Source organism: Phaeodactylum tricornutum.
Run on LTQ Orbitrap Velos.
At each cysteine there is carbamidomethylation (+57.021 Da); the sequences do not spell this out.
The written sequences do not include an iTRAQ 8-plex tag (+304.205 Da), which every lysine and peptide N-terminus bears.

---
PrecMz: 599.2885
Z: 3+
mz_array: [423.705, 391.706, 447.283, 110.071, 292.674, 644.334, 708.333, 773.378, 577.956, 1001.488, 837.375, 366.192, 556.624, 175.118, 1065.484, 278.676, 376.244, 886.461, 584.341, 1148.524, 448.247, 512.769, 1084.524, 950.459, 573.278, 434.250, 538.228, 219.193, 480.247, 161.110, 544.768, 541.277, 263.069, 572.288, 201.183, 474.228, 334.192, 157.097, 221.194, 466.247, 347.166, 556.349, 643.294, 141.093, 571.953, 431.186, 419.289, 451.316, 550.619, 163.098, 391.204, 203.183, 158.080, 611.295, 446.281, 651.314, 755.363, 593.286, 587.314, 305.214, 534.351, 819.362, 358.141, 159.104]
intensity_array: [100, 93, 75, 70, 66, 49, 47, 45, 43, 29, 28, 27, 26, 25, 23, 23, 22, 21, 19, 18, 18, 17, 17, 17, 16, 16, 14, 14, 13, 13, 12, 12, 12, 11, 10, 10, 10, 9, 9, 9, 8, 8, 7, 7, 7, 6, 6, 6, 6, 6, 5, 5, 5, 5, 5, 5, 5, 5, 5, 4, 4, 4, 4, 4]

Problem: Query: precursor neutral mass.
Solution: It comes to 1794.844 Da, via (m/z − 1.00728) × 3.

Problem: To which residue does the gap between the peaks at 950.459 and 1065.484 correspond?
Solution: gap=115.025; residue=aspartate (D); residue mass=115.027

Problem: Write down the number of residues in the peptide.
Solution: Length: 13 residues.

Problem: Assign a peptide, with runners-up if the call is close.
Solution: AAHM[Oxidation]DLEGITM[Oxidation]DR - 0.99

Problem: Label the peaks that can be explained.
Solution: 423.705 = b5 2+; 447.283 = b2; 110.071 = H immonium; 292.674 = b3 2+; 644.334 = y6-CH4SO; 708.333 = y6; 773.378 = y7-CH4SO; 577.956 = parent-CH4SO 3+; 1001.488 = y9-CH4SO; 837.375 = y7; 366.192 = b4 2+; 175.118 = y1; 1065.484 = y9; 376.244 = b1; 886.461 = y8-CH4SO; 584.341 = b3; 1148.524 = y10-CH4SO; 950.459 = y8; 573.278 = b8 2+; 538.228 = y4; 480.247 = b6 2+; 544.768 = b7 2+; 263.069 = int(M[Oxidation]D); 474.228 = y4-CH4SO; 556.349 = a3; 419.289 = a2; 651.314 = y5; 593.286 = parent-H2O 3+; 587.314 = y5-CH4SO; 305.214 = tag ion; 819.362 = y7-H2O

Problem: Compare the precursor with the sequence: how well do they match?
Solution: The calculated m/z equals 599.2922; accordingly, the error equals -6.1 ppm.

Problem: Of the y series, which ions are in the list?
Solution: y1, y4, y5, y6, y7, y8 and y9.